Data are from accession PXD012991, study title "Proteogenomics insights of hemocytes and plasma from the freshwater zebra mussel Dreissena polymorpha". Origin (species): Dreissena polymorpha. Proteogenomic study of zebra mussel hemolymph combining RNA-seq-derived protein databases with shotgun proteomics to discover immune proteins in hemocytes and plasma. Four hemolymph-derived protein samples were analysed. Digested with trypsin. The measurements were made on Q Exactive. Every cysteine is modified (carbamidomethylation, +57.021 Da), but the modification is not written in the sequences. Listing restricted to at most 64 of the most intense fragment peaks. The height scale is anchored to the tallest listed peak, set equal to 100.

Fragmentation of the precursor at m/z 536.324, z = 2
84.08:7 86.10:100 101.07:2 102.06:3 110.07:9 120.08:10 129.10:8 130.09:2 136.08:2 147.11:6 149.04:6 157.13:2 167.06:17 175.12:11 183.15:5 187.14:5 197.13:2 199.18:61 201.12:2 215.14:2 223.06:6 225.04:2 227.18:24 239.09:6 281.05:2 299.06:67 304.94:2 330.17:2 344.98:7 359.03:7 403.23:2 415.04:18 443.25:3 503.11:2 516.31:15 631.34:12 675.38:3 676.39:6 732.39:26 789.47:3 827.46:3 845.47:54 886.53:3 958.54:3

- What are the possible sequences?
  LILTDLVER
Confidence: 0.99

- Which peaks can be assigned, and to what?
  L/I immonium 86.10
a2 199.18
y7 845.47
y6 732.39
b2 227.18
y4 516.31
y5 631.34
y1 175.12
internal LT-CO 187.14
y7-H2O 827.46
E immonium 102.06
internal LT 215.14
y3 403.23
internal LT-H2O 197.13

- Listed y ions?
  y1, y3, y4, y5, y6 and y7.

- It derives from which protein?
  Uncharacterized protein (DPMN_193659, A0A9D4BEQ6), residues 236 to 244.

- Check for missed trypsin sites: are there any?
  Zero.

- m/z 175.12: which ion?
  m/z 175.12 represents y1, namely the last residue (R), charge 1+.